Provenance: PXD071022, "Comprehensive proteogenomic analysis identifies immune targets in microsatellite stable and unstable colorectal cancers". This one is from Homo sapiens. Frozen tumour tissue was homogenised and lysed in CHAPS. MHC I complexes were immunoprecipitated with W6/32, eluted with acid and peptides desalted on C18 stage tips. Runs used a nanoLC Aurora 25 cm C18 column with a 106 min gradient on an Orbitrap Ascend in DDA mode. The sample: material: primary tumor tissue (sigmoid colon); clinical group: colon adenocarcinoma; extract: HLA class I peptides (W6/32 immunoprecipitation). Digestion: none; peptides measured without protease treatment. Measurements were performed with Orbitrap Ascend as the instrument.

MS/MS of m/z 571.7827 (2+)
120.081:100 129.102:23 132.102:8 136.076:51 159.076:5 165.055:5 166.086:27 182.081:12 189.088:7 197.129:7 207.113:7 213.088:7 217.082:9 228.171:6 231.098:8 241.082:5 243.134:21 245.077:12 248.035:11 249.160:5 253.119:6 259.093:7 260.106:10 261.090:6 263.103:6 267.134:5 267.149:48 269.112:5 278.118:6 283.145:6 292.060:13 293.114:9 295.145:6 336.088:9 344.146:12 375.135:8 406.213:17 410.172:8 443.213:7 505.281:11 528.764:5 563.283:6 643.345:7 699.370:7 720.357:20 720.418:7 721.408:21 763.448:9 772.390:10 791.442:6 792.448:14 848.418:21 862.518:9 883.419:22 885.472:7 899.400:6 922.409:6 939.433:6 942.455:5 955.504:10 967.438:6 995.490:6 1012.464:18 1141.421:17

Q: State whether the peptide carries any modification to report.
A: None to report.

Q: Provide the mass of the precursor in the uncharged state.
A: Taking the proton mass 1.00728 off the m/z and then multiplying by 2 gives 1141.551 Da.

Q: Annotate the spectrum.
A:
mz,ion
278.118,y2
406.213,y3
505.281,y4
848.418,y7
995.490,y8
295.145,b2
410.172,b3
260.106,y2-18
261.090,y2-17
267.149,a2
344.146,int. DEV
443.213,int. DEVV
120.081,imm F

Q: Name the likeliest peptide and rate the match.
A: {"FFDEVVKQM": 0.99}

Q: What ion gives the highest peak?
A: At m/z 120.081 the ion is imm F, which denotes the immonium ion of phenylalanine.

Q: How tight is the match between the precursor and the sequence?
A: By calculation the m/z is 571.7812, which means an error of +2.7 ppm.

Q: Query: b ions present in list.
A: b2 and b3.